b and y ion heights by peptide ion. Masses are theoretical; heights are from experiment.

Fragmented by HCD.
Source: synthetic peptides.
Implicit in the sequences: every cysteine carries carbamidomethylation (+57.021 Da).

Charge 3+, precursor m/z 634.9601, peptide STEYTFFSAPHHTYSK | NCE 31
147.113:133 [y1] | 189.087:589 [b2] | 234.145:226 [y2] | 318.130:200 [b3] | 386.690:76 [y6^2] | 397.208:153 [y3] | 435.217:257 [y7^2] | 470.735:122 [y8^2]
481.193:38 [b4] | 498.256:188 [y4] | 514.251:314 [y9^2] | 582.241:27 [b5] | 587.786:513 [y10^2] | 635.315:723 [y5] | 661.320:470 [y11^2] | 711.844:460 [y12^2]
772.374:111 [y6] | 793.375:298 [y13^2] | 857.897:254 [y14^2] | 869.426:999 [y7] | 940.464:244 [y8] | 1027.496:581 [y9] | 1174.564:356 [y10] | 1321.632:101 [y11]

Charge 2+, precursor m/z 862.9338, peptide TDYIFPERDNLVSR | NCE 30
175.119:102 [y1] | 217.082:31 [b2] | 262.151:15 [y2] | 361.219:10 [y3] | 380.145:166 [b3] | 430.241:65 [y7^2] | 474.303:16 [y4] | 493.229:57 [b4]
543.289:64 [y9^2] | 588.346:214 [y5] | 616.823:39 [y10^2] | 640.298:14 [b5] | 673.365:18 [y11^2] | 703.373:44 [y6] | 754.896:999 [y12^2] | 812.410:16 [y13^2]
1022.494:16 [b8] | 1085.570:27 [y9] | 1137.521:134 [b9] | 1251.564:23 [b10] | 1364.648:13 [b11] | 1463.717:15 [b12] | 1550.749:30 [b13]

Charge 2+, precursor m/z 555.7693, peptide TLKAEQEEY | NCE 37
182.081:999 [y1] | 215.139:144 [b2] | 272.160:10 [b5^2] | 311.124:30 [y2] | 336.190:38 [b6^2] | 343.234:60 [b3] | 400.711:10 [b7^2] | 414.271:203 [b4]
505.245:7 [y8^2] | 543.314:169 [b5] | 671.372:175 [b6] | 800.415:137 [b7] | 896.400:131 [y7] | 929.457:41 [b8] | 1009.484:10 [y8]

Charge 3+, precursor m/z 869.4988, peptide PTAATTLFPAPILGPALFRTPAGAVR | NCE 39
175.119:447 [y1] | 199.108:254 [b2] | 270.145:424 [b3] | 274.187:16 [y2] | 341.182:318 [b4] | 402.246:22 [y4] | 442.230:83 [b5] | 543.277:50 [b6]
570.336:118 [y6] | 628.367:112 [y12^2] | 656.361:21 [b7] | 656.878:80 [y13^2] | 671.383:69 [y7] | 713.420:72 [y14^2] | 818.488:237 [y16^2] | 854.007:91 [y17^2]
900.483:14 [b9] | 902.533:999 [y18^2] | 976.067:425 [y19^2] | 1032.609:115 [y20^2] | 1083.133:117 [y21^2] | 1133.657:112 [y22^2] | 1169.176:27 [y23^2] | 1204.694:36 [y24^2]
1255.218:20 [y25^2] | 1255.727:46 [y12] | 1312.748:45 [y13] | 1425.833:21 [y14] | 1635.969:22 [y16]

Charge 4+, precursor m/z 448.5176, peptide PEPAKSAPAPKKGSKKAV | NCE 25
118.086:18 [y1] | 189.123:29 [y2] | 227.103:299 [b2] | 262.147:17 [b5^2] | 295.187:10 [y6^2] | 305.663:23 [b6^2] | 314.875:3 [y9^3] | 317.218:24 [y3]
324.155:15 [b3] | 338.554:2 [y10^3] | 341.182:110 [b7^2] | 358.870:4 [b11^3] | 359.235:52 [y7^2] | 370.905:229 [y11^3] | 389.708:6 [b8^2] | 394.584:27 [y12^3]
395.193:52 [b4] | 401.568:29 [b12^3] | 423.282:6 [y8^2] | 423.594:16 [y13^3] | 425.227:11 [b9^2] | 445.313:5 [y4] | 466.293:31 [y14^3] | 471.808:193 [y9^2]
473.753:4 [b10^2] | 489.972:30 [y15^3] | 492.284:3 [b15^3] | 507.327:66 [y10^2] | 522.323:999 [y16^3] | 523.287:34 [b5] | 532.345:9 [y5] | 534.982:21 [b16^3]
537.801:7 [b11^2] | 555.853:448 [y11^2] | 558.661:15 [b17^3] | 565.337:65 [y17^3] | 589.367:64 [y6] | 591.372:61 [y12^2] | 601.848:2 [b12^2] | 610.320:5 [b6]
634.888:127 [y13^2] | 681.357:18 [b7] | 698.935:52 [y14^2] | 717.462:30 [y7] | 734.454:35 [y15^2] | 845.557:6 [y8] | 942.609:20 [y9] | 1013.647:3 [y10]
1110.699:3 [y11]

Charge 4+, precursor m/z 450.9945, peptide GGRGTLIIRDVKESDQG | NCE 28
271.151:61 [b3] | 271.656:94 [b6^2] | 384.740:166 [b8^2] | 429.220:339 [b5] | 494.951:102 [b14^3] | 520.304:514 [b10^2] | 533.293:999 [b15^3] | 542.305:845 [b6]
569.838:296 [b11^2] | 573.791:368 [y10^2] | 630.333:296 [y11^2] | 633.886:170 [b12^2] | 655.389:83 [b7] | 698.407:132 [b13^2]

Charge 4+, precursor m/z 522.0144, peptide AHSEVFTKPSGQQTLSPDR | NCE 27
175.119:93 [y1] | 194.103:60 [y3^2] | 209.103:211 [b2] | 237.619:71 [y4^2] | 290.146:19 [y2] | 294.161:17 [y5^2] | 296.135:26 [b3] | 336.161:19 [b6^2]
344.685:16 [y6^2] | 381.193:11 [b11^3] | 386.685:17 [b7^2] | 387.199:367 [y3] | 408.714:12 [y7^2] | 423.879:43 [b12^3] | 425.178:80 [b4] | 450.732:15 [b8^2]
466.565:29 [b13^3] | 474.231:999 [y4] | 499.259:20 [b9^2] | 500.248:163 [b14^3] | 501.254:22 [y9^2] | 524.246:219 [b5] | 542.775:11 [b10^2] | 554.293:6 [y15^3]
566.953:25 [b16^3] | 571.285:72 [b11^2] | 587.315:556 [y5] | 593.297:11 [y11^2] | 599.304:45 [b17^3] | 626.318:72 [y17^3] | 635.315:233 [b12^2] | 671.315:104 [b6]
688.362:297 [y6] | 699.344:176 [b13^2] | 707.868:8 [y13^2] | 749.868:107 [b14^2] | 772.362:100 [b7] | 781.402:12 [y14^2] | 806.410:11 [b15^2] | 900.457:22 [b8]

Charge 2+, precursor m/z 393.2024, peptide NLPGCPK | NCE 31
147.113:27 [y1] | 228.134:79 [b2] | 244.166:201 [y2] | 279.639:345 [y5^2] | 325.187:4 [b3] | 404.196:83 [y3] | 461.218:169 [y4] | 558.270:999 [y5]

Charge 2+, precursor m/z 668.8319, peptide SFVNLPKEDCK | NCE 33
147.113:73 [y1] | 235.108:614 [b2] | 307.143:373 [y2] | 334.176:155 [b3] | 388.684:43 [y6^2] | 422.170:90 [y3] | 445.226:31 [y7^2] | 448.219:132 [b4]
502.247:51 [y8^2] | 551.213:124 [y4] | 551.782:100 [y9^2] | 561.303:73 [b5] | 595.779:7 [b10^2] | 625.316:21 [y10^2] | 679.308:63 [y5] | 776.361:999 [y6]
889.445:166 [y7] | 1003.488:282 [y8] | 1030.520:71 [b9] | 1102.556:127 [y9] | 1190.551:19 [b10]

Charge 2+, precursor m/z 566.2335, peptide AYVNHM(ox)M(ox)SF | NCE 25
166.086:262 [y1] | 235.108:999 [b2] | 253.118:393 [y2] | 334.176:161 [b3] | 400.154:39 [y3] | 440.178:263 [b7^2] | 449.183:230 [y7^2] | 483.694:390 [b8^2]
530.715:176 [y8^2] | 547.189:75 [y4] | 585.278:58 [b5] | 684.248:137 [y5] | 798.291:548 [y6] | 879.349:469 [b7] | 897.359:970 [y7] | 966.381:230 [b8]
1060.423:46 [y8]

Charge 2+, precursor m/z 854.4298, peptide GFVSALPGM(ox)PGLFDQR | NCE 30
175.119:47 [y1] | 205.097:118 [b2] | 303.178:373 [y2] | 304.166:97 [b3] | 391.198:33 [b4] | 462.235:148 [b5] | 565.273:60 [y4] | 567.274:248 [y10^2]
575.319:84 [b6] | 623.816:55 [y11^2] | 825.919:30 [y15^2] | 832.431:400 [y7] | 876.428:30 [b9] | 1036.488:69 [y9] | 1133.541:999 [y10] | 1246.625:100 [y11]
1405.682:37 [b14]

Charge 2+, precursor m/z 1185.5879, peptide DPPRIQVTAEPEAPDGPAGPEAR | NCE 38
175.119:149 [y1] | 246.156:126 [y2] | 472.251:17 [y4] | 529.273:52 [y5] | 697.363:29 [y7] | 754.384:999 [y8] | 966.464:34 [y10] | 1031.022:40 [y20^2]
1037.501:74 [y11] | 1079.548:59 [y21^2] | 1107.579:27 [b10] | 1128.074:953 [y22^2] | 1263.596:108 [y13] | 1404.712:20 [b13] | 1501.765:112 [b14]